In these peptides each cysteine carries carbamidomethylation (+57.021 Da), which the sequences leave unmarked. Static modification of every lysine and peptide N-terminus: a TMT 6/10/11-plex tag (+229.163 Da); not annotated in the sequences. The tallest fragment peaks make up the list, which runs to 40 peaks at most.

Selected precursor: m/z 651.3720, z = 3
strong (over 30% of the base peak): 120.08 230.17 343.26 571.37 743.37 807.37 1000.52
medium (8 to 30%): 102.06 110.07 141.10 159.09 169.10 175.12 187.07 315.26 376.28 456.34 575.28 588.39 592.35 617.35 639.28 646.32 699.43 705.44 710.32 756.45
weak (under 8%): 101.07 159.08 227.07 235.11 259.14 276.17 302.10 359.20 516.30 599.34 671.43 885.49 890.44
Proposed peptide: QGTTPPIWHLTDK, 90%
Modified residues: only the fixed ones
Precursor error: +0.4 ppm
Protein match: Double-stranded RNA-specific adenosine deaminase (ADAR, P55265)
Protein's organism: Homo sapiens
Observed mass: 1951.094 Da
Marked peaks: 101.07 = imm(Q) | 110.07 = imm(H) | 159.09 = imm(W) | 230.17 = whole tag | 376.28 = y1 | 516.30 = b3 | 592.35 = y3 | 599.34 = b4-18 | 617.35 = b4 | 705.44 = y4

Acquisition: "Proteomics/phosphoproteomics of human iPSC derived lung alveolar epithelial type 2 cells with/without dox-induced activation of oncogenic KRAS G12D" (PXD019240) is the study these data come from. The sample was obtained from Homo sapiens. Experimental condition: strain: iPSC line with NKX2-1 GFP and SFTPC tdTomato reporters; material: iPSC-derived alveolar epithelial type 2 cells; genotype: doxycycline-inducible KRAS G12D in AAVS1; extract: whole proteome; tmt mix: doxycycline vs vehicle. The protease here was trypsin. The instrument used was Q Exactive HF-X. Processing: isotope clusters collapsed and converted to charge 1; other peaks left as measured.